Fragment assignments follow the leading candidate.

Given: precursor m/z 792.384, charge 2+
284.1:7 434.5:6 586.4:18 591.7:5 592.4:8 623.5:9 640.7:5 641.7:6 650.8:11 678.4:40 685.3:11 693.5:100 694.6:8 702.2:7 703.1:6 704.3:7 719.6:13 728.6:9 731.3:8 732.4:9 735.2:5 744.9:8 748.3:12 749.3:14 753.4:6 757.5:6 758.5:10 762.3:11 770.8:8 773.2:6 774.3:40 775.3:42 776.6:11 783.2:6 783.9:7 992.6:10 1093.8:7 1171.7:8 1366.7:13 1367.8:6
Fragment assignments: y(4) (434.5), y(6) (592.4), y(12) (1171.7), y(12)^2 (586.4), y(13)^2 (650.8), b(3) (284.1), b(7) (753.4), b(10) (992.6), b(14) (1366.7), b(15)^2 (719.6), b(14)+i (1367.8)
Sequences that fit:
1) PADEPSRPAATGSEAK, 99%
Mods: none
Bonds covered: 7 of 15
Source protein: Probable cation:acetate symporter ActP (MXAN_5858, Q1D028)
Measured neutral mass: 1582.753 Da
Order taken from the database: P1-D3, P5-R7, P8-A10, T11-G12, S13-E14

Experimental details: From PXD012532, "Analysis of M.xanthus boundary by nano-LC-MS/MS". Organism of origin: Myxococcus xanthus DK 1622. Sample details: strain: DK1622; material: colony cells from interaction zone; medium: CTT agar (1.5%); pairing: wild type with wild type (non-boundary); genotype: wild type. Protease: trypsin. Which instrument and fragmentation? LTQ Orbitrap Velos and CID. The fragment scans are low resolution (about ±0.5 m/z).